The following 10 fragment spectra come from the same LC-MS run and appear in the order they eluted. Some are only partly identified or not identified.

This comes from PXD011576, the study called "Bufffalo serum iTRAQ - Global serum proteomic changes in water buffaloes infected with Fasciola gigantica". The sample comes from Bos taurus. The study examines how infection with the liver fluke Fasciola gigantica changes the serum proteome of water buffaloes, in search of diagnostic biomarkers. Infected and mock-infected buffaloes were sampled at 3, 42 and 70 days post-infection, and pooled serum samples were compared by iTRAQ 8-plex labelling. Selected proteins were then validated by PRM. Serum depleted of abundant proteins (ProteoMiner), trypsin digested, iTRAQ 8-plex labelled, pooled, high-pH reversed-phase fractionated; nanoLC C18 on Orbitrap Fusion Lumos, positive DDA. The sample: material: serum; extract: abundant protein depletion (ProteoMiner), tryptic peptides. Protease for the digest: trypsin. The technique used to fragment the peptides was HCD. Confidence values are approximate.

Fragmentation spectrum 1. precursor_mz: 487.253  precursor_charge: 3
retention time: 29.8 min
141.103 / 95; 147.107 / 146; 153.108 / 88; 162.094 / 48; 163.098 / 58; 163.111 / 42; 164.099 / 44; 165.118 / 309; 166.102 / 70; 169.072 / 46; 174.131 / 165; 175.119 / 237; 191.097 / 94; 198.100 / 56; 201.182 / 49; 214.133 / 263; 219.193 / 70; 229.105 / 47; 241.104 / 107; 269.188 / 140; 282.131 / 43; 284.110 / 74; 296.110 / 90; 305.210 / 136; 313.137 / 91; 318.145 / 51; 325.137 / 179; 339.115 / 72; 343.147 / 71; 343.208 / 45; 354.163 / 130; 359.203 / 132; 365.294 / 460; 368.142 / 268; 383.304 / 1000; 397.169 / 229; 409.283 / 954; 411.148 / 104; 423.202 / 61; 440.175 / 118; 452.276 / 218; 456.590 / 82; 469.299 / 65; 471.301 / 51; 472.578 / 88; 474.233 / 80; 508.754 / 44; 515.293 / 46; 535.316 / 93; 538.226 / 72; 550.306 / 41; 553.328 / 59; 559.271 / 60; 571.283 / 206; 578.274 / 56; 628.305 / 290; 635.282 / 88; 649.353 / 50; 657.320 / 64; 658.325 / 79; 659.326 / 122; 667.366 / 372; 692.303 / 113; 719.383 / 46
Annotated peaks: y1 at 175.119; y3 at 423.202; y4 at 538.226; y5 at 635.282; y5^2+ at 318.145; y6 at 692.303; b1 at 452.276; b2 at 553.328; b3 at 667.366; y3-CH4SO at 359.203; y4-CH4SO at 474.233; y5-CH4SO at 571.283; y6-CH4SO at 628.305; b2-H2O at 535.316; cleaved tag at 305.210
Proposed peptide: [iTRAQ8plex]-FTNVGPDTM[Oxidation]R selected as M+2
Match confidence: almost certain, 99%
Other contenders: nothing close
Explained intensity: 25%
Organism: Bos taurus
Residues the ladder does not order: T8-M9

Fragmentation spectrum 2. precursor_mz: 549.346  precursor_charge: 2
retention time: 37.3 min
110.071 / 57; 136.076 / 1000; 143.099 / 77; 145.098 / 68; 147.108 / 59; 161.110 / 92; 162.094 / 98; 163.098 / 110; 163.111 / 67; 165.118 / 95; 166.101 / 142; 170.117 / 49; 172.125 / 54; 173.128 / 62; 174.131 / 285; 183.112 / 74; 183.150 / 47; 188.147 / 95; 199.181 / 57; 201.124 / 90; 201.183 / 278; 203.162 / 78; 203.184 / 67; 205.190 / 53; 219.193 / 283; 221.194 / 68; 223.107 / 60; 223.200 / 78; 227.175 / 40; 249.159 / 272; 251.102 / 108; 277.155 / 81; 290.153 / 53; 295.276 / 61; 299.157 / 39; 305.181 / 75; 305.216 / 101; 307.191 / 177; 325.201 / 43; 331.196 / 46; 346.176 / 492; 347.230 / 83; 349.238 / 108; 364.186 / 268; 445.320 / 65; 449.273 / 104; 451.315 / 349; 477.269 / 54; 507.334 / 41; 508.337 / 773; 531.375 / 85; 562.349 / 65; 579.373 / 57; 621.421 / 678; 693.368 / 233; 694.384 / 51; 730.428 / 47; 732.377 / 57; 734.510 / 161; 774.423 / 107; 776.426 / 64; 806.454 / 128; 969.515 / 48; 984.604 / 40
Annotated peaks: y1 at 451.315; y2 at 508.337; y3 at 621.421; y4 at 734.510; y6 at 984.604; b2 at 201.124; b3 at 364.186; b4 at 477.269; b2-H2O at 183.112; b3-H2O at 346.176; a2 at 173.128; a4 at 449.273; int(II-CO) at 199.181; int(SY-CO) at 223.107; int(II) at 227.175; int(YI-CO) at 249.159; int(SY) at 251.102; int(YI) at 277.155; immonium Y at 136.076
Proposed peptide: ISYIIGK[iTRAQ8plex]
Match confidence: almost certain, 99%
Other contenders: nothing close
Explained intensity: 54%
Organism: Bos taurus
Residues the ladder does not order: none

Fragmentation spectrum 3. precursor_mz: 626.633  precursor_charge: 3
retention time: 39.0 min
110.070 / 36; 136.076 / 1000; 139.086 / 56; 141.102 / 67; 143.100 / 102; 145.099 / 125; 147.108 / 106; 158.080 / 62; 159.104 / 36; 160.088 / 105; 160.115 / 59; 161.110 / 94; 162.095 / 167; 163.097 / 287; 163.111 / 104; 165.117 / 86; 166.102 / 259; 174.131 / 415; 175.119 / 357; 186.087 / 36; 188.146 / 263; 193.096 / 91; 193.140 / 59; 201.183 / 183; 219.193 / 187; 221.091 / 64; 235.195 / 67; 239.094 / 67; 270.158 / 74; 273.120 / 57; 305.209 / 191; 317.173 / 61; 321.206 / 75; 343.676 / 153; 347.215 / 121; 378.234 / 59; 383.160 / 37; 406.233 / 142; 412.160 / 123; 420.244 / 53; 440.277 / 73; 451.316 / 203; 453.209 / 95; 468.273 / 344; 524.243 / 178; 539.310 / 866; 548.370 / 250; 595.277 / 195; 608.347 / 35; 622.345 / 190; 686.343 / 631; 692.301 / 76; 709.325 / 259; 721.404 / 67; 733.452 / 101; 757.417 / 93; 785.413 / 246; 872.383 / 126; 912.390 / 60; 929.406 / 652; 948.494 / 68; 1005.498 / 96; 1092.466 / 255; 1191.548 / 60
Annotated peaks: y1 at 175.119; y3 at 453.209; y4 at 524.243; y5 at 595.277; y6 at 709.325; y7 at 872.383; y8 at 929.406; y9 at 1092.466; y10 at 1191.548; b1 at 468.273; b2 at 539.310; b3 at 686.343; b4 at 785.413; b6 at 1005.498; y2-NH3 at 273.120; y6-NH3 at 692.301; y8-NH3 at 912.390; b3-CH4SO at 622.345; a1 at 440.277; a4 at 757.417; int(NA) at 186.087; int(YG-CO) at 193.096; int(YG) at 221.091; immonium Y at 136.076; cleaved tag at 305.209
Proposed peptide: [iTRAQ8plex]-YAM[Oxidation]VYGYNAAYDR selected as M+1
Match confidence: almost certain, 99%
Other contenders: nothing close
Explained intensity: 58%
Organism: Bos taurus
Residues the ladder does not order: Y11-D12

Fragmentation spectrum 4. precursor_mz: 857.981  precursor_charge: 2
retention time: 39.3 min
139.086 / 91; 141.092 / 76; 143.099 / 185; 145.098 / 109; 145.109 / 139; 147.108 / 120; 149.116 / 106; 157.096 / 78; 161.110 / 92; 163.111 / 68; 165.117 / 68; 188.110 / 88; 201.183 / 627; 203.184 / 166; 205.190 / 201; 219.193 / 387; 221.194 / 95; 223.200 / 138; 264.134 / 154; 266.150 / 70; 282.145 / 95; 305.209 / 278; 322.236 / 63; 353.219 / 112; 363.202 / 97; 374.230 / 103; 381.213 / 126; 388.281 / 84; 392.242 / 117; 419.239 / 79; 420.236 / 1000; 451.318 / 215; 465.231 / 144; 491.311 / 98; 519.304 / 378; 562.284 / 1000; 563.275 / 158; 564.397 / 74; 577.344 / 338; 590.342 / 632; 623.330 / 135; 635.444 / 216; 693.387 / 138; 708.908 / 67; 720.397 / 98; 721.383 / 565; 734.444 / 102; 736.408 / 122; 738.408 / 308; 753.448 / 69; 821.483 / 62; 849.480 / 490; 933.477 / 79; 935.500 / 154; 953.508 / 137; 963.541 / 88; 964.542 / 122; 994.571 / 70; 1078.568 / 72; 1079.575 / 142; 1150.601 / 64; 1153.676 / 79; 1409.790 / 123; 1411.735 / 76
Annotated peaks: y4 at 465.231; y5 at 562.284; y6 at 994.571; b1 at 420.236; b2 at 519.304; b3 at 590.342; b4 at 721.383; b5 at 1153.676; b5^2+ at 577.344; b8-H2O^2+ at 708.908; a1 at 392.242; a2 at 491.311; a4 at 693.387; int(PPS-H2O) at 264.134; int(PPS) at 282.145; int(PPSV) at 381.213; int(VAMK[iTRAQ8plex]) at 734.444; cleaved tag at 305.209
Proposed peptide: [iTRAQ8plex]-DVAMK[iTRAQ8plex]PPSVY
Match confidence: almost certain, 98%
Other contenders: nothing close
Explained intensity: 45%
Termini: one end was not made by the enzyme
Residues the ladder does not order: P7-Y10

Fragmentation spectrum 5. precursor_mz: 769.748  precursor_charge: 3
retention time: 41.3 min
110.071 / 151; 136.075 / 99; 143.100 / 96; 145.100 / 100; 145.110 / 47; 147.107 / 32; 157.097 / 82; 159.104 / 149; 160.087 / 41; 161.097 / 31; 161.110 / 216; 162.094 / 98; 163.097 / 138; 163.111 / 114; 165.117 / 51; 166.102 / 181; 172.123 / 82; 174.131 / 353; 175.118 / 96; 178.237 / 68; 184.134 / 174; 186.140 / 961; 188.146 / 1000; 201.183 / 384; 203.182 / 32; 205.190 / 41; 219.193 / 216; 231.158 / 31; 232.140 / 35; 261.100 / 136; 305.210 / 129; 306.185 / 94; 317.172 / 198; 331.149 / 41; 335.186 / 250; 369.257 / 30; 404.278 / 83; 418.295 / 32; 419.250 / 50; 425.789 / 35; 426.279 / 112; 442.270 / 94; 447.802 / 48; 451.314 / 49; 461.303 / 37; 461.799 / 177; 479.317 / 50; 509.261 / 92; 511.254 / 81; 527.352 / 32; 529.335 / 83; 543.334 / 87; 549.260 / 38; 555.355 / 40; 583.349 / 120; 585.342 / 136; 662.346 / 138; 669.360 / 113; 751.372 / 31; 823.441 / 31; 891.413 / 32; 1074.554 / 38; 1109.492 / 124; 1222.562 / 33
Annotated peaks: y1 at 175.118; y2 at 232.140; y5 at 549.260; y6 at 662.346; y8 at 891.413; y10 at 1109.492; y11 at 1222.562; b1^2+ at 369.257; b2^2+ at 426.279; b3^2+ at 461.799; b4^2+ at 543.334; b9^2+ at 823.441; immonium Y at 136.075; cleaved tag at 305.210
Proposed peptide: [iTRAQ8plex]-K[iTRAQ8plex]NAYLSMNDISTEGR
Match confidence: highly likely, 90%
Other contenders: nothing close
Explained intensity: 15%
Organism: Bos taurus
Termini: one end was not made by the enzyme
Residues the ladder does not order: S6-M7, N8-D9, S11-E13

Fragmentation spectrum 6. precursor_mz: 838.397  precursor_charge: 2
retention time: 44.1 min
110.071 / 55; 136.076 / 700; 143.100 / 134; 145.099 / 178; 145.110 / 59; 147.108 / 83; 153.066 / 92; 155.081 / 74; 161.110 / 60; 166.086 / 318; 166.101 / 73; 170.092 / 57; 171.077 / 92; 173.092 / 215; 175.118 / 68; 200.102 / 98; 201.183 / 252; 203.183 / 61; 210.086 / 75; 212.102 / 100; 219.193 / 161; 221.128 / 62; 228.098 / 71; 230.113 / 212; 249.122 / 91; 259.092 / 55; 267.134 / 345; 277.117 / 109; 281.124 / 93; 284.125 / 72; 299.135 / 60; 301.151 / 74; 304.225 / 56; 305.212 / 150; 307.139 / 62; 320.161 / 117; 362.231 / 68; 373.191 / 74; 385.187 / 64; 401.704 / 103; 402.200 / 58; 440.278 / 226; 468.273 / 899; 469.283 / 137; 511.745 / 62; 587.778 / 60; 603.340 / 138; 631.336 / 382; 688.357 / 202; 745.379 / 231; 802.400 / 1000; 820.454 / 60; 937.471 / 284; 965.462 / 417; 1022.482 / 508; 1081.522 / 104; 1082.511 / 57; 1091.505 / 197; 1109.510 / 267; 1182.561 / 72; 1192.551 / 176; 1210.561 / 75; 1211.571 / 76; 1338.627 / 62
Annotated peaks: y1 at 166.086; y2 at 267.134; b1 at 468.273; b2 at 631.336; b3 at 688.357; b4 at 745.379; b5 at 802.400; b6 at 965.462; b7 at 1022.482; b8 at 1109.510; b9 at 1210.561; b10 at 1338.627; y2-H2O at 249.122; y3-H2O at 320.161; b8-H2O at 1091.505; b9-H2O at 1192.551; a1 at 440.278; a2 at 603.340; a6 at 937.471; a8 at 1081.522; a9 at 1182.561; int(AT-H2O) at 155.081; int(AT) at 173.092; int(QA) at 200.102; int(TQ-H2O) at 212.102; int(TQ) at 230.113; int(TQA) at 301.151; immonium Y at 136.076; cleaved tag at 305.212; b9 isotope at 1211.571
Proposed peptide: [iTRAQ8plex]-YYGGGYGSTQATF
Match confidence: almost certain, 99%
Other contenders: nothing close
Explained intensity: 73%
Termini: one end was not made by the enzyme
Residues the ladder does not order: none

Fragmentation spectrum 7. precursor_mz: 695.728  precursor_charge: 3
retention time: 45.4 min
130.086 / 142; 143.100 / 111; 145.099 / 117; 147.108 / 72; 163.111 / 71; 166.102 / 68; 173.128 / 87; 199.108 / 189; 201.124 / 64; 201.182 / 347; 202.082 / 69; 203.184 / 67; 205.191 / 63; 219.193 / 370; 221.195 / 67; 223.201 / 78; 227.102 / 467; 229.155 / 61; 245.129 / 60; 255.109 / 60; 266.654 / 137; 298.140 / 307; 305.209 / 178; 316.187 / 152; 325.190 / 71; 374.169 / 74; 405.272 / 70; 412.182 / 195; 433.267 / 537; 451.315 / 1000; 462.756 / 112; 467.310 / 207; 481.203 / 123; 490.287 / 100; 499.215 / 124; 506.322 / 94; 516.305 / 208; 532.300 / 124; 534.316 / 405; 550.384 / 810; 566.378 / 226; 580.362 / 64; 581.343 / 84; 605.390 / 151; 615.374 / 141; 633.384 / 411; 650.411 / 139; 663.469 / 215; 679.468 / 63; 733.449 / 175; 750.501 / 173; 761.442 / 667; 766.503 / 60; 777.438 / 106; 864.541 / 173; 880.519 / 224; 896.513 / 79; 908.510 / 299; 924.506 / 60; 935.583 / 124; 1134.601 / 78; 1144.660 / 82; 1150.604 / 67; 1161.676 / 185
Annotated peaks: none
Proposed peptide: no confident match

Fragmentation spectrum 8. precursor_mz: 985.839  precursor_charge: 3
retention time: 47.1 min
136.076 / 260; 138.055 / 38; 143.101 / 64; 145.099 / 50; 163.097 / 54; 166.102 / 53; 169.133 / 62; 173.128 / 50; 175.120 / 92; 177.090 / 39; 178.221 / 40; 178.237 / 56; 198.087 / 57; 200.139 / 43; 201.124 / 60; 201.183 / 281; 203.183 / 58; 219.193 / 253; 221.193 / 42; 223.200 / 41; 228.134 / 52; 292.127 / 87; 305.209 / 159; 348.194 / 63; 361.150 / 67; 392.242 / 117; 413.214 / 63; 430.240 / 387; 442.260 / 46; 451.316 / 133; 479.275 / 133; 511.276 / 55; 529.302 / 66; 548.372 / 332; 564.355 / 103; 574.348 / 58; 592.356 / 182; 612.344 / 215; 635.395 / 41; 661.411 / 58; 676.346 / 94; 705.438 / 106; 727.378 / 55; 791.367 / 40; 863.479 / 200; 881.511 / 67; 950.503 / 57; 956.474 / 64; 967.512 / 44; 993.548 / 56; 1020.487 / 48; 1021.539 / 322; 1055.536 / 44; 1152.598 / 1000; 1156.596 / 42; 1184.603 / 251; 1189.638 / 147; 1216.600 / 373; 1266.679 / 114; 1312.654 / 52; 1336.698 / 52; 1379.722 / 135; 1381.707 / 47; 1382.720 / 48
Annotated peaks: y1 at 175.120; y4 at 430.240; y5 at 529.302; y6 at 676.346; y7 at 791.367; y9 at 1020.487; y11 at 1216.600; b3 at 661.411; b5 at 863.479; b6 at 950.503; b7 at 1021.539; b7^2+ at 511.276; b8 at 1184.603; b9 at 1312.654; y4-NH3 at 413.214; y6-CH4SO at 612.344; y9-CH4SO at 956.474; y11-CH4SO at 1152.598; y13-CH4SO at 1379.722; b10-H2O at 1381.707; a7 at 993.548; immonium Y at 136.076; cleaved tag at 305.209; b10-H2O isotope at 1382.720
Proposed peptide: DK[iTRAQ8plex]LSDSAYQSINIPVTQDM[Oxidation]VPSAR
Match confidence: almost certain, 99%
Other contenders: nothing close
Explained intensity: 55%
Organism: Bos taurus
Residues the ladder does not order: D1-L3, S4-D5, S10-I13, P14-V15, T16-Q17, P21-A23

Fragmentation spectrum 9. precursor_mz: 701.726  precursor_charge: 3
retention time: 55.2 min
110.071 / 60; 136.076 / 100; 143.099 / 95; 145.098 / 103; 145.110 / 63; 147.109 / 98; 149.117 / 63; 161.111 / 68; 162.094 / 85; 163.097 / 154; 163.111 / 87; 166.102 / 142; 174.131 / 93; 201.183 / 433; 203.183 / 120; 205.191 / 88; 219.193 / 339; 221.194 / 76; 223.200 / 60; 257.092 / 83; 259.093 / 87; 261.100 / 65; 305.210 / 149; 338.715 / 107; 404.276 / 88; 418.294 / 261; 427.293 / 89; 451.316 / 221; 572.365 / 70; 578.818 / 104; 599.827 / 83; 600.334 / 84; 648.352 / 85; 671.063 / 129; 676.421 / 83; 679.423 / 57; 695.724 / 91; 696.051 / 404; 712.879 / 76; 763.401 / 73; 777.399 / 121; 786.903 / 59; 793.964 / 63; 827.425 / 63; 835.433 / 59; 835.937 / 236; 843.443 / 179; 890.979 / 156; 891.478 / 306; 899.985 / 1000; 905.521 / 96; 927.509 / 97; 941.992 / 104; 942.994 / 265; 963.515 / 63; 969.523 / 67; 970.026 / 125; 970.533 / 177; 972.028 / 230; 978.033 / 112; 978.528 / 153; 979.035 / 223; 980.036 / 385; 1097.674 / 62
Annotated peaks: none
Proposed peptide: unassigned

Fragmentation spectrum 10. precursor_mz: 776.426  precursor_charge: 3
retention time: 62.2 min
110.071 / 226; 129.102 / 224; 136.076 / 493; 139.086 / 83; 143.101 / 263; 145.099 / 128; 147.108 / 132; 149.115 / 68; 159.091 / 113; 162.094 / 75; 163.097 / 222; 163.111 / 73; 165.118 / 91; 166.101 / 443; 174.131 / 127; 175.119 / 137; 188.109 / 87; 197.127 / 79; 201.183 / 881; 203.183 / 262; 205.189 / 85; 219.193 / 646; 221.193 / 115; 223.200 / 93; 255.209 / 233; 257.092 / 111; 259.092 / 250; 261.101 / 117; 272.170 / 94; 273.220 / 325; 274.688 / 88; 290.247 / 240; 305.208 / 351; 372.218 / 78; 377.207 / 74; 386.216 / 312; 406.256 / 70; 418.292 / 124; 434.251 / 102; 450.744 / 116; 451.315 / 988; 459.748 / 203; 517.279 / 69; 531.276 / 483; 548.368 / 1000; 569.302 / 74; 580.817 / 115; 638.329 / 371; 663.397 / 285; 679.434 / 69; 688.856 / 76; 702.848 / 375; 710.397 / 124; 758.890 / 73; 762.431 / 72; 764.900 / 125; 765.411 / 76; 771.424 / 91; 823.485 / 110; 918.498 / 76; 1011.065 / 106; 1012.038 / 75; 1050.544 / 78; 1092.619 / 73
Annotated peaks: y1 at 451.315; y2 at 548.368; y2^2+ at 274.688; b1 at 418.292; b4 at 771.424; b4^2+ at 386.216; b5 at 918.498; b5^2+ at 459.748; b6^2+ at 531.276; b7^2+ at 580.817; b8^2+ at 638.329; b9^2+ at 702.848; b4-H2O^2+ at 377.207; b5-H2O^2+ at 450.744; immonium H at 110.071; immonium Y at 136.076; cleaved tag at 305.208
Proposed peptide: [iTRAQ8plex]-IEHSFE[Methyl]VDEYVLPK[iTRAQ8plex]
Match confidence: highly likely, 90%
Other contenders: nothing close
Explained intensity: 42%
Organism: Bos taurus
Residues the ladder does not order: E2-S4, Y10-L12